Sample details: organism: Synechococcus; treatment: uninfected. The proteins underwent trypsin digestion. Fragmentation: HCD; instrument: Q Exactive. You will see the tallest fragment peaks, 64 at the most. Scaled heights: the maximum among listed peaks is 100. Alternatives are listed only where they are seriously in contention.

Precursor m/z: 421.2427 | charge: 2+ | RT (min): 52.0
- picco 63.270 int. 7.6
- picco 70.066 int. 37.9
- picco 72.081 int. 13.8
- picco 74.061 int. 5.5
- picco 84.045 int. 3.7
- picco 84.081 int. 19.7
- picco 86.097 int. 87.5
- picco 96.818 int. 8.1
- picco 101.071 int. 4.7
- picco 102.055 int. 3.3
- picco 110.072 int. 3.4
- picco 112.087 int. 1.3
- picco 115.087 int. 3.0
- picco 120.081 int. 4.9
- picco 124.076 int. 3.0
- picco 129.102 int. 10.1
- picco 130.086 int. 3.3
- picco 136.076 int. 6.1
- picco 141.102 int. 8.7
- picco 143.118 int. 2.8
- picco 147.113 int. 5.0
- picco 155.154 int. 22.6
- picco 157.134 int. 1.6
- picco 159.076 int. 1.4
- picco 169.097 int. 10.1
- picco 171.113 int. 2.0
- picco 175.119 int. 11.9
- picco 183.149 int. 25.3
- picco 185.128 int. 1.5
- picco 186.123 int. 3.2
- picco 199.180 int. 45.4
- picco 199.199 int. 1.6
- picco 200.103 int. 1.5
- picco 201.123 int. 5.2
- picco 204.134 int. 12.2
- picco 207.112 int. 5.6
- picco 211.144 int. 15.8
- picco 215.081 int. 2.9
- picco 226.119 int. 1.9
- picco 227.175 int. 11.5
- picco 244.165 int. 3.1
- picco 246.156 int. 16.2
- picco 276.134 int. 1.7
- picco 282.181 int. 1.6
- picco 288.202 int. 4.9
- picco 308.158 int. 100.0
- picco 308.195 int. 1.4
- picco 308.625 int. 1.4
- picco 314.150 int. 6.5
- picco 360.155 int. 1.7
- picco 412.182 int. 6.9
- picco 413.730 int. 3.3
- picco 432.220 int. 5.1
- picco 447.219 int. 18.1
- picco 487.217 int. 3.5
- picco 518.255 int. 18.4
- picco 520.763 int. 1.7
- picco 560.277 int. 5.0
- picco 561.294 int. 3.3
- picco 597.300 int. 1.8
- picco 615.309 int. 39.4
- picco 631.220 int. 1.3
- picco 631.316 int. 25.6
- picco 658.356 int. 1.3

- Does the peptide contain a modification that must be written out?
  No, none to report.

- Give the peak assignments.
  y1 +K (147.11), y2 +G (204.13), y5 +GGE (447.22), y6 +A (518.26), y7 +P (615.31), y7^2 (308.16), b2 +LL (227.18), y1-H2O (129.10), y1-NH3 (130.09), y2-H2O (186.12), y7-H2O (597.30), a2 (199.18), internal PA-CO (141.10), internal PA (169.10), internal LP-CO (183.15), internal LP (211.14), internal PAG (226.12), internal LPA (282.18), internal PAGGE (412.18), imm(P) (70.07), imm(E-H2O) (84.05), imm(K-NH3) (84.08), imm(L/I) (86.10), imm(E) (102.06)

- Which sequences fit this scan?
  LLPAGGEGK
Probability correct: 0.99
Close rivals: n/a

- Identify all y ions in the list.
  y1, y2, y5, y6 and y7.

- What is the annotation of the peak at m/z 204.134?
  The identity of the m/z 204.134 peak is y2: the last 2 residues (GK), charge 1+.